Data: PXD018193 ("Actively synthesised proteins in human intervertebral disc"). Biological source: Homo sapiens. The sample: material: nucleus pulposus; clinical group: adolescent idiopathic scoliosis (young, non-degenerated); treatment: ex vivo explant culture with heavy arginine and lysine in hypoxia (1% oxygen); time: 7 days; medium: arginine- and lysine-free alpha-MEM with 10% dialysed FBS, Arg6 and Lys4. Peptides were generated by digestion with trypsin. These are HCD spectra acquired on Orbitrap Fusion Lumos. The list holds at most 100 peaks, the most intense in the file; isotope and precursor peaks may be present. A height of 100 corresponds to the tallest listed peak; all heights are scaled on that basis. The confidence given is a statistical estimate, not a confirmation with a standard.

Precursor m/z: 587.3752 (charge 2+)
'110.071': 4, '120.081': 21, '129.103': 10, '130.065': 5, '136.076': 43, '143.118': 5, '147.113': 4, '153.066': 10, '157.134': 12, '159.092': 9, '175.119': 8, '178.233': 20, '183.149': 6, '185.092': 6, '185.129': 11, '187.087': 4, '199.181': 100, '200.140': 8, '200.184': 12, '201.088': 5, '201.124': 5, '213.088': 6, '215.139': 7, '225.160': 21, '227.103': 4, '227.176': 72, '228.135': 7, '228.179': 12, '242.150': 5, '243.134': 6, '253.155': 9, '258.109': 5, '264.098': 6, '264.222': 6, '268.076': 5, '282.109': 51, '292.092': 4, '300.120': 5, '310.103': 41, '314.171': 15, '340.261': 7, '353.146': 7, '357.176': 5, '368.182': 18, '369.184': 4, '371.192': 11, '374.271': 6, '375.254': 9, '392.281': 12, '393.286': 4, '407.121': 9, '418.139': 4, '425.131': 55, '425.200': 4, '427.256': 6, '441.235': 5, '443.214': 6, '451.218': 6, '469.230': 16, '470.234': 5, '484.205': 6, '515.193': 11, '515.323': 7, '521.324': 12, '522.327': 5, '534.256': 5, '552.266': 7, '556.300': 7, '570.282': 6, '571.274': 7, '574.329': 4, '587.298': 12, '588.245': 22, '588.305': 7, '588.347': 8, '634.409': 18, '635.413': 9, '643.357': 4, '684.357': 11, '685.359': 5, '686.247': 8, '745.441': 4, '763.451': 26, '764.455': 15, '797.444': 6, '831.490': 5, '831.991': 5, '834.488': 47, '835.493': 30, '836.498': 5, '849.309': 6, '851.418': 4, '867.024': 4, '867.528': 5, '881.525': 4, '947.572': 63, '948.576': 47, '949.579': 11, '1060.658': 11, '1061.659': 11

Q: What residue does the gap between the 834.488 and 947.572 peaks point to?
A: It works out to 113.084, which fits leucine or isoleucine (L/I) (residue mass 113.084).

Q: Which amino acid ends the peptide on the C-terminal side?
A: Lysine, K.

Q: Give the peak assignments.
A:
264.222: y2
392.281: y3
521.324: y4
634.409: y5
763.451: y6
834.488: y7
947.572: y8
1060.658: y9
227.176: b2
340.261: b3
374.271: y3-H2O
375.254: y3-NH3
745.441: y6-H2O
199.181: a2
314.171: LAE internal
371.192: LEQ internal
427.256: LLAE internal
443.214: AELE internal
200.184: a2 13C
228.179: b2 13C
393.286: y3 13C
522.327: y4 13C
635.413: y5 13C
764.455: y6 13C
835.493: y7 13C
836.498: y7 13C2
948.576: y8 13C
949.579: y8 13C2
1061.659: y9 13C

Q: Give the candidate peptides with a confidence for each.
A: ILLAELEQLK(+4)
Estimated confidence: secure, 99%

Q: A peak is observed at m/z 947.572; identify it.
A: m/z: 947.572 | Ion: y8 | Description: the last 8 residues (LAELEQLK), charge 1+